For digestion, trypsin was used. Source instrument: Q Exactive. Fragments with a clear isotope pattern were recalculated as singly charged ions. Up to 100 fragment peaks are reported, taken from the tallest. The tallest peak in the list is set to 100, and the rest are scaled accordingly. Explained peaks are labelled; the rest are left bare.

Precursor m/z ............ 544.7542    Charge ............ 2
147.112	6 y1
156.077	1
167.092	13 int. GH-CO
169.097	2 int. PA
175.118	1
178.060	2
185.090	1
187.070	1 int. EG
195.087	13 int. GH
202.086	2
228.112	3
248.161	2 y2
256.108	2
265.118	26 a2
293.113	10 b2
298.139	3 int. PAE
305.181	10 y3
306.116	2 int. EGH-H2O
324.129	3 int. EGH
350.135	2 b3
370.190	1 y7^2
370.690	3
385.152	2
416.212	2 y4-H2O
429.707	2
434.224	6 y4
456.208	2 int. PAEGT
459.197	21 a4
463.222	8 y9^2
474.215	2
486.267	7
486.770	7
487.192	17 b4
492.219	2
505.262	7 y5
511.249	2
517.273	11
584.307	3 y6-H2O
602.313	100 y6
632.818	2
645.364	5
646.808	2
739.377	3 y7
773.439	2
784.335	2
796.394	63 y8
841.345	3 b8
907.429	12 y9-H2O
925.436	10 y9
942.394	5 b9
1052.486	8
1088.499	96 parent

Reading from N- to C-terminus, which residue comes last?
K = lysine.

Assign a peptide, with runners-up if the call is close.
YEGHPAEGTK (99%)

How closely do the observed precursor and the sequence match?
The theoretical value, m/z 544.7540, yields a relative error of +0.4 ppm.

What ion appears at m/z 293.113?
Identity of m/z 293.113: b2 - the first 2 residues (YE), charge 1+.